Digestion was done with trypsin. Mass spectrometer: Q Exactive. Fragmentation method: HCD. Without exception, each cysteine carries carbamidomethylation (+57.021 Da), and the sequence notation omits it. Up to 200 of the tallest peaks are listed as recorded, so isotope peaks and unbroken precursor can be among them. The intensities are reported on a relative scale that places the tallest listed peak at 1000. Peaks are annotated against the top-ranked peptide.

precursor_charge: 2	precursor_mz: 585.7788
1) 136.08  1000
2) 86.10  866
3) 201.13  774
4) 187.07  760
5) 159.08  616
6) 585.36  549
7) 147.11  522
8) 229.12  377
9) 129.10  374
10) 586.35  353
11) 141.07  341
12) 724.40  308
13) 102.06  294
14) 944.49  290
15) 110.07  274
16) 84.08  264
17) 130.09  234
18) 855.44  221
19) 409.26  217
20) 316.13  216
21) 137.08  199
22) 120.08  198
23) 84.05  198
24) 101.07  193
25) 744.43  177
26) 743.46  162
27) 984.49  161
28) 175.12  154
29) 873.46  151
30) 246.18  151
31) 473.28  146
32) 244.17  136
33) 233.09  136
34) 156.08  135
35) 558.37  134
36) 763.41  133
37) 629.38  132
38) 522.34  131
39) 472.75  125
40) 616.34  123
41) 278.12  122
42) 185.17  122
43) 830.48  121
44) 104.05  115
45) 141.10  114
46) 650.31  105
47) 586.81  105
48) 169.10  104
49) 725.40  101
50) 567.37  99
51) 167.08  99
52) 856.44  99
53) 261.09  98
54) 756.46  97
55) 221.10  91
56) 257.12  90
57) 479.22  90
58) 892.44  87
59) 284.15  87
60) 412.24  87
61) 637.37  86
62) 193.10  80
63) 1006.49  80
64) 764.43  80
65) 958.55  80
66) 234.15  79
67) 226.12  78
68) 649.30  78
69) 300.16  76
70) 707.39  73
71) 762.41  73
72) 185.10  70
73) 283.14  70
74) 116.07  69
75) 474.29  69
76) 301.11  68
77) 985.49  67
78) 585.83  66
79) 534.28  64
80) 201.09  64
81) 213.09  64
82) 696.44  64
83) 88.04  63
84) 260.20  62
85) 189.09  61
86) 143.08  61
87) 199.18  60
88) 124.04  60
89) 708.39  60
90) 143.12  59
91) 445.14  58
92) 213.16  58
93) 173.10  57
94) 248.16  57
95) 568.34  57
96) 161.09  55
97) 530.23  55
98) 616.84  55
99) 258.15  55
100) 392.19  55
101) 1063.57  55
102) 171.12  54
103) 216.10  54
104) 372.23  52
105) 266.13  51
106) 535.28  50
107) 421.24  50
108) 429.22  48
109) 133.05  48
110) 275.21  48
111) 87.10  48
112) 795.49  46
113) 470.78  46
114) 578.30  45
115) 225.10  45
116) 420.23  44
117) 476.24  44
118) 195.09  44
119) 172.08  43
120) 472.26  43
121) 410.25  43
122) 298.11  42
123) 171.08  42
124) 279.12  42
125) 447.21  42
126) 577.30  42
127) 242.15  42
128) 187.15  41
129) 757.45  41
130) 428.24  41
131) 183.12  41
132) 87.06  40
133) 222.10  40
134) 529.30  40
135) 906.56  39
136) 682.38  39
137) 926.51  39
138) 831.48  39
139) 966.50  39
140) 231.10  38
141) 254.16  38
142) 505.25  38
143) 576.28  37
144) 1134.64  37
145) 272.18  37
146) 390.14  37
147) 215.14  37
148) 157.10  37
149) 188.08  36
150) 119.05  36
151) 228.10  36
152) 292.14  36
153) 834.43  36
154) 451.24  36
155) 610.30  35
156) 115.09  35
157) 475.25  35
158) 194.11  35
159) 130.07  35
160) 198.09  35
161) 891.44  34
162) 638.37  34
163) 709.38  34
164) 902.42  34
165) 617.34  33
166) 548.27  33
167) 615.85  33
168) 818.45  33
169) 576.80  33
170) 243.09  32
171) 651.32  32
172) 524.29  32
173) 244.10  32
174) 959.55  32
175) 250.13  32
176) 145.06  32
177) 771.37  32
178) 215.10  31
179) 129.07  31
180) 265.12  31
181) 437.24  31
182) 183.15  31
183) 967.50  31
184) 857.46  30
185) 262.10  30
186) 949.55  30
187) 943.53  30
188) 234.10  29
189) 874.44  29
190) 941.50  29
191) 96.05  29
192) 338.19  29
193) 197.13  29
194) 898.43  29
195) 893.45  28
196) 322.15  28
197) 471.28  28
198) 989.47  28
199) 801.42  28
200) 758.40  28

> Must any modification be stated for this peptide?
Negative.

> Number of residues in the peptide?
A total of 10 residues.

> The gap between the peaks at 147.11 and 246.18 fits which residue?
With a residue mass of 99.07, valine (V) matches the gap of 99.07.

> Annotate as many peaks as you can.
147.11	y1
246.18	y2
522.34	y4
637.37	y5
724.40	y6
855.44	y7
984.49	y8
187.07	b2
129.10	y1-H2O
130.09	y1-NH3
548.27	y9-H2O++
298.11	b3-H2O
159.08	a2
392.19	internal DIY
479.22	internal SDIY
84.05	imm E-H2O
84.08	imm K-NH3
86.10	imm L/I
88.04	imm D
102.06	imm E
104.05	imm M
136.08	imm Y
87.10	imm L/I iso1
137.08	imm Y iso1
188.08	b2 iso1
638.37	y5 iso1
725.40	y6 iso1
856.44	y7 iso1
985.49	y8 iso1

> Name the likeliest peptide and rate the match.
GEEMSDIYVK
Confidence in the match: 99%
Close rivals: nothing close

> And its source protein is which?
Myoferlin (MYOF, Q9NZM1), residues 1809 to 1818.

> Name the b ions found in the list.
b2.